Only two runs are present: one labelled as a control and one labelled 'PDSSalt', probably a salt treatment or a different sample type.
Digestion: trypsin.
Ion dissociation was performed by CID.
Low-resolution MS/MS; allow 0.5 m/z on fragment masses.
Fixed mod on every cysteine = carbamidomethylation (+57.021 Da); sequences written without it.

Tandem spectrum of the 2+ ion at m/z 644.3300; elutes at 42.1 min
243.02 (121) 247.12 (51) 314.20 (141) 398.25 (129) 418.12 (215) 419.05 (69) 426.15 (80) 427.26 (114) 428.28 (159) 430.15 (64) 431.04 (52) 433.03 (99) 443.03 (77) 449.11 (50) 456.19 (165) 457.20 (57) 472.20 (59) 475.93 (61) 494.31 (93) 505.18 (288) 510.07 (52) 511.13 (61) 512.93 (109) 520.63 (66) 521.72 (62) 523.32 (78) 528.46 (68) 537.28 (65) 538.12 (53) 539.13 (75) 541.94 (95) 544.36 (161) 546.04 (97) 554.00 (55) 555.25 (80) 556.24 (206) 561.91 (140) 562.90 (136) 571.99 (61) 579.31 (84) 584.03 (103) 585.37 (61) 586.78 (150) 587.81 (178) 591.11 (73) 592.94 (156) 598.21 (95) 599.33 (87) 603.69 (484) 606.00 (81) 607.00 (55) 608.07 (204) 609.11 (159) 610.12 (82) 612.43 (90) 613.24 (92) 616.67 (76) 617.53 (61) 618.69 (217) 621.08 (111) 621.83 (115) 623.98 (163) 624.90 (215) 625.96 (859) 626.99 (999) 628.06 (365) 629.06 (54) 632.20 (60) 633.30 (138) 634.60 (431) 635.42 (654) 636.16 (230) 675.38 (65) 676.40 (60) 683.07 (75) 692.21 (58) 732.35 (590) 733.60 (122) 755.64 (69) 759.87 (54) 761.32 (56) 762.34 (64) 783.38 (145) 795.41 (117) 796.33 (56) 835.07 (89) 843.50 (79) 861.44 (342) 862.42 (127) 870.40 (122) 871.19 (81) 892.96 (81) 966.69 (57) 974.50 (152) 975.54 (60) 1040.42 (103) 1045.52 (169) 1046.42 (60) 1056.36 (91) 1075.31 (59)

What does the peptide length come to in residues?
The peptide has 13 residues.

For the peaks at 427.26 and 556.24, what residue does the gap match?
Delta = 128.98; match: glutamate (E) (residue mass 129.04).

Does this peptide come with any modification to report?
None to report.

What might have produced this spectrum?
LEALEGGLSGEGR
Confidence in the match: 99%

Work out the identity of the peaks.
243.02 → b2
314.20 → b3
418.12 → y4
419.05 → y4 isotope
427.26 → b4
505.18 → y5
523.32 → y11^2+
556.24 → b5
587.81 → y12^2+
613.24 → b6
635.42 → parent-H2O^2+
675.38 → y7
732.35 → y8
783.38 → b8
861.44 → y9
862.42 → y9 isotope
870.40 → b9
974.50 → y10
975.54 → y10 isotope
1045.52 → y11
1046.42 → y11 isotope

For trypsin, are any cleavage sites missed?
The peptide contains none.

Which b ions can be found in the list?
b2, b3, b4, b5, b6, b8 and b9.

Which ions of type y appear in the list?
y4, y5, y7, y8, y9, y10, y11 and y12.

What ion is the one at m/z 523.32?
m/z 523.32: y11^2+, the last 11 residues (ALEGGLSGEGR), charge 2+.